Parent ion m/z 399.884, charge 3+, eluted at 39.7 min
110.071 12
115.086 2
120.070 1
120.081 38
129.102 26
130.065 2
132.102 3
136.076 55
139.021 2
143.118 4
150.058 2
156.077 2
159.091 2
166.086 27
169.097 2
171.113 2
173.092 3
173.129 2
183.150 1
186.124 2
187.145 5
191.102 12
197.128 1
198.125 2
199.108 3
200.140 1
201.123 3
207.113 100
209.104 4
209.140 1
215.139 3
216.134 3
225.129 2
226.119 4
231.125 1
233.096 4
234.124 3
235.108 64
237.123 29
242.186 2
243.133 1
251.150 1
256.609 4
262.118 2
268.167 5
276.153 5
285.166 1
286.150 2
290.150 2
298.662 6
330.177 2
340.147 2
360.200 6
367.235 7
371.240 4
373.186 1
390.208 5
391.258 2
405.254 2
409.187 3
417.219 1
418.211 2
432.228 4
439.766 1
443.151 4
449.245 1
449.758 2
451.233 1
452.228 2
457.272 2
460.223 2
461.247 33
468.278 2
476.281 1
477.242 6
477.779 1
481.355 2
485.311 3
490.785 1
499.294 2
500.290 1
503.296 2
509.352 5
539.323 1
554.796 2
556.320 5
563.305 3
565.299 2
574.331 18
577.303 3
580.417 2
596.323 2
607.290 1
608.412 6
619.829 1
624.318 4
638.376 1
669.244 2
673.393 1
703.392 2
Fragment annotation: 360.200 y3, 461.247 y4, 231.125 y4++, 574.331 y5, 216.134 b2, 330.177 b3, 477.242 b4, 624.318 b5, 554.796 b9++, 556.320 y5-H2O, 703.392 y6-H2O, 198.125 b2-H2O, 199.108 b2-NH3, 460.223 b4-NH3, 607.290 b5-NH3, 596.323 a5, 120.081 immonium F
Peptide call: SKNFFLTNRA, probability 99%
Mods: none
Intensity explained: 20%
Backbone bonds with an ion: 7 of 9
Measured neutral mass: 1196.630 Da

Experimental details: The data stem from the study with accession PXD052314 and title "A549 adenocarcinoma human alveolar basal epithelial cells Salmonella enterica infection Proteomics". Species in the dataset: Escherichia coli and Homo sapiens. The sample: strain: A549; material: cells. Digestion enzyme: none used. Data were collected with HCD fragmentation on Orbitrap Exploris 480.